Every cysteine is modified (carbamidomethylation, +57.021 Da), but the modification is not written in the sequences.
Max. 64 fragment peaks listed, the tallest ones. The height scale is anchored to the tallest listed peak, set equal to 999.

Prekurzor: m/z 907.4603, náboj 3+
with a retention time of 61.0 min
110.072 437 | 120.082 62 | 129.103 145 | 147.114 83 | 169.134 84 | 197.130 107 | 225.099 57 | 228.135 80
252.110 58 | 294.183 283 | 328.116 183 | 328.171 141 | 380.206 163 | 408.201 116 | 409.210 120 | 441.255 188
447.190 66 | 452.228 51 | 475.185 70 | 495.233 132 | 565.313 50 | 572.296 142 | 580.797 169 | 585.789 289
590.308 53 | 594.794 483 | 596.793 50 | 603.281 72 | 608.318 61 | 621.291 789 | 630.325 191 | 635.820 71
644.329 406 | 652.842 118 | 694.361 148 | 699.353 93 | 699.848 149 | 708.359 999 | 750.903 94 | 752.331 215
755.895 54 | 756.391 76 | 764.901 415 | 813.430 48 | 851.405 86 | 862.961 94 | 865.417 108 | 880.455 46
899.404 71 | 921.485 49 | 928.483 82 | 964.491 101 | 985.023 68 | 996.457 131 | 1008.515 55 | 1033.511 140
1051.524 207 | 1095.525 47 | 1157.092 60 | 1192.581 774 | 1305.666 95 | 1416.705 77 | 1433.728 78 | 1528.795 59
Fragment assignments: {"147.114": "y1+ +K", "294.183": "y2+ +F", "409.210": "y3+ +D", "621.291": "y5+ +PD", "752.331": "y6+ +M", "865.417": "y7+ +L", "996.457": "y8+ +M", "1095.525": "y9+ +V", "1192.581": "y10+ +P", "596.793": "y10++", "1305.666": "y11+ +I", "1433.728": "y12+ +Q", "1157.092": "y20++", "408.201": "b4+", "495.233": "b5+ +S", "608.318": "b6+ +I", "851.405": "b8+ +NE", "964.491": "b9+ +L", "1051.524": "b10+ +S", "594.794": "b11++ +H", "644.329": "b12++ +V", "708.359": "b13++ +Q", "1528.795": "b14+ +I", "764.901": "b14++", "813.430": "b15++ +P", "862.961": "b16++ +V", "928.483": "b17++ +M", "985.023": "b18++ +L", "603.281": "y5-H2O+", "1416.705": "y12-NH3+", "590.308": "b6-H2O+", "1033.511": "b10-H2O+", "585.789": "b11-H2O++", "635.820": "b12-NH3++", "699.353": "b13-H2O++", "699.848": "b13-NH3++", "755.895": "b14-H2O++", "756.391": "b14-NH3++", "129.103": "a2+", "380.206": "a4+", "169.134": "int PV-CO", "197.130": "int PV", "225.099": "int HS", "228.135": "int IN", "252.110": "int NH", "328.116": "int PDD", "328.171": "int PVM", "441.255": "int IPVM", "452.228": "int NHSI", "475.185": "int PDDF", "572.296": "int PVMLM", "110.072": "H immonium", "120.082": "F immonium"}
Assignment: GVNHSINELSHVQIPVMLMPDDFK [99%]
PTMs: none
Formula: C120H190N32O36S2
Error: +4.7 ppm
Explained intensity: 90%
Source protein: Phosphatidylinositol 5-phosphate 4-kinase type-2 alpha (PIP4K2A, P48426)
Measured neutral mass: 2719.359 Da
Residues the ladder does not order: G1-H4, N7-E8, P20-D21

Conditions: Sample source (organism): Homo sapiens. The experiment used HCD for fragmentation.